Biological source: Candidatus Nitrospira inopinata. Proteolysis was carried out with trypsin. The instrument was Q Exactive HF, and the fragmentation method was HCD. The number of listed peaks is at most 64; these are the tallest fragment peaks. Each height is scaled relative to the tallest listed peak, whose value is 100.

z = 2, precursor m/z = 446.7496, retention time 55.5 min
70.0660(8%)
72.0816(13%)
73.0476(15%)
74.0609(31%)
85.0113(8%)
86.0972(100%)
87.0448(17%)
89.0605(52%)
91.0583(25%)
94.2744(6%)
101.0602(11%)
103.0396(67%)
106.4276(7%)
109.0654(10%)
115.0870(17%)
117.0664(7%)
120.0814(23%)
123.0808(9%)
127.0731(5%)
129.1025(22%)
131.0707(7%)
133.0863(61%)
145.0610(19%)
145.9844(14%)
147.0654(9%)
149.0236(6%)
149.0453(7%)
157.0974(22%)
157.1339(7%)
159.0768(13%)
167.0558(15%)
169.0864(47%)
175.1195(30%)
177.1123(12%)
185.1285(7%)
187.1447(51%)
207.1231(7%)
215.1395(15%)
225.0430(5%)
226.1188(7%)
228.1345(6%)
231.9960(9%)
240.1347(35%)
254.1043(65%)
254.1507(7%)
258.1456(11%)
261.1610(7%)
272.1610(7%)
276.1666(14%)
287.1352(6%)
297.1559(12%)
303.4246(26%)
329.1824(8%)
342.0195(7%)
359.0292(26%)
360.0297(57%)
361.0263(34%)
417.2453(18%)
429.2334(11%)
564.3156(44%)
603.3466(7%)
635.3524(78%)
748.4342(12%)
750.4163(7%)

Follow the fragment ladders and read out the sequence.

The precursor ion (m/z 446.7496, charge 2+) has a neutral mass of 891.485 Da.

y-ion series, C-terminus onward, starting at 19.018 (water plus a proton):
y1 175.1195: +156.1017 = R
y3 417.2453: +242.1258 = possibly E + L/I, or K + N
y4 564.3156: +147.0703 = F
y5 635.3524: +71.0368 = A
y6 748.4342: +113.0818 = L/I
From: last y ion; to: whole peptide (MH+); difference: 144.06 = possibly G + S

Stepping through the b ions from the N-terminus, beginning from a proton (1.007):
b ion 145.0610: +144.0537 = possibly G + S
b ion 258.1456: +113.0846 = L/I
b ion 329.1824: +71.0368 = A

Sequence with mass gaps: <144.0537>LAF<242.1258>R. Read L as L or I.

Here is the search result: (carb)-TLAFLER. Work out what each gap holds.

(carb)-T weighs 144.053, for the gap of 144.0537.
LE weighs 242.127, for the gap of 242.1258.
The peptide's calculated mass is 891.481 Da.

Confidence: 0.90
What each peak is:
  175.1195 y1
  417.2453 y3
  564.3156 y4
  635.3524 y5
  748.4342 y6
  145.0610 b1
  258.1456 b2
  329.1824 b3
  287.1352 y2-17
  240.1347 b2-18
  117.0664 a1
  74.0609 immonium T
  86.0972 immonium L/I
  120.0814 immonium F